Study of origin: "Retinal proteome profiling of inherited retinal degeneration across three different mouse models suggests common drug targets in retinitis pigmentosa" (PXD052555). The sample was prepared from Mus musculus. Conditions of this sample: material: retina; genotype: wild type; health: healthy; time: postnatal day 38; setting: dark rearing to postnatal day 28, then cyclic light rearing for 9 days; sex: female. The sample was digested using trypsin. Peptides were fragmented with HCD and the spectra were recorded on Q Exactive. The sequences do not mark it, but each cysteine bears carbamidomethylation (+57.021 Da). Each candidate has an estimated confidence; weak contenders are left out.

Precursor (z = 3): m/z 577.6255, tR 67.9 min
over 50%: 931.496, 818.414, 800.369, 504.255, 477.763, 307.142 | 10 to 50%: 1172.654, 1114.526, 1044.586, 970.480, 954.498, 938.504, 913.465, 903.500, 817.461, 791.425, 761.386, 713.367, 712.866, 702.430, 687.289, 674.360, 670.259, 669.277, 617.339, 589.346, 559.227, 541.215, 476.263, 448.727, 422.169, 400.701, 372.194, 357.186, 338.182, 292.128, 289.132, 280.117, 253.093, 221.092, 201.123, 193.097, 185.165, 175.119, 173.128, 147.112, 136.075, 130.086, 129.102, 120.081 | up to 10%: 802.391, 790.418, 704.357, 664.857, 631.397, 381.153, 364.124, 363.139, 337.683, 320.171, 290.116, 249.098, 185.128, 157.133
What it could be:
1. RAEFLGSGLLQHDCK: 99%
Molecular formula: C74H119N23O23S
Precursor error: -1.3 ppm
Intensity explained: 69%
Bond coverage: 12 of 14
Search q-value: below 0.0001
Annotation: 120.081 = F immonium, 129.102 = y1-H2O, 130.086 = y1-NH3, 147.112 = y1, 253.093 = int. HD, 280.117 = y4^2, 289.132 = y2-H2O, 290.116 = y2-NH3, 307.142 = y2, 337.683 = b6^2, 357.186 = b3, 372.194 = b7-H2O^2, 381.153 = int. QHD, 400.701 = b8-H2O^2, 422.169 = y3, 476.263 = a4, 504.255 = b4, 541.215 = y4-H2O, 559.227 = y4, 589.346 = a5, 617.339 = b5, 669.277 = y5-H2O, 670.259 = y5-NH3, 674.360 = b6, 687.289 = y5, 704.357 = b13-NH3^2, 712.866 = b13^2, 713.367 = b13^2 iso1, 761.386 = b7, 790.418 = a8, 800.369 = y6, 818.414 = b8, 903.500 = a9, 931.496 = b9, 970.480 = y8, 1044.586 = b10, 1114.526 = y10